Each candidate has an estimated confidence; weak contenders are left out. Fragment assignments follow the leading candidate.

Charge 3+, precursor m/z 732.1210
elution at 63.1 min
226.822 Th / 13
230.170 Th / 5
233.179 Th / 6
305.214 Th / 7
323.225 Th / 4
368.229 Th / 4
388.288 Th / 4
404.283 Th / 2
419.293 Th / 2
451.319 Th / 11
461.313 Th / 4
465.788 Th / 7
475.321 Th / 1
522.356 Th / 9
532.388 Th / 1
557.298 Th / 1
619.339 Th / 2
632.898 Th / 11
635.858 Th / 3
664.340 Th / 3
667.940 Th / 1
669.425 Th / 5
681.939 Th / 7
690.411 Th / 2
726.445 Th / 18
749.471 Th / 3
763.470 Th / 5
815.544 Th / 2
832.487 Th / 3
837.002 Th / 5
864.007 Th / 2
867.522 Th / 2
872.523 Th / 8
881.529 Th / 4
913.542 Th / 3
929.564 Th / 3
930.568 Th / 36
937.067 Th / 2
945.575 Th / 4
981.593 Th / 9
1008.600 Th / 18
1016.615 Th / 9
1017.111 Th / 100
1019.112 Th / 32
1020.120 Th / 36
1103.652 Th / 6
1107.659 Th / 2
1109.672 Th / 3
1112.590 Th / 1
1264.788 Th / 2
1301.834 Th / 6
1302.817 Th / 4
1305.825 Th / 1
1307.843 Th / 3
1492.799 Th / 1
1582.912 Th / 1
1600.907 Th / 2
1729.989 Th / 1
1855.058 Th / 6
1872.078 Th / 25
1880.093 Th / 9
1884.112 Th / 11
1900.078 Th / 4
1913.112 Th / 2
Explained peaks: 451.319 is y1 +K(+304.21) | 522.356 is y2 +A | 669.425 is y3 +F | 832.487 is y4 +Y | 1264.788 is y5 +K(+304.21) | 632.898 is y5^2 | 690.411 is y6^2 +D | 867.522 is y10^2 | 461.313 is b1 +(+304.21)-R | 815.544 is b5 | 930.568 is b6 +D | 465.788 is b6^2 | 681.939 is b7^2 +K(+304.21) | 763.470 is b8^2 +Y | 837.002 is b9^2 +F | 872.523 is b10^2 +A | 913.542 is b6-NH3 | 864.007 is b10-NH3^2 | 532.388 is a2 | 726.445 is precursor-NH3^3 | 305.214 is whole tag
Suggested sequence: (+304.21)-RVALADK(+304.21)YFAK(+304.21) (prob. 99%)
Theoretical neutral mass: 2193.3455 Da | Matched intensity: 29% | Bonds covered: 7 of 10 | Observed mass: 2193.341 Da | Order not fixed by the main ion series: V2-A5

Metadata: The sample was digested using trypsin. What were the spectra measured on? Orbitrap Fusion Lumos.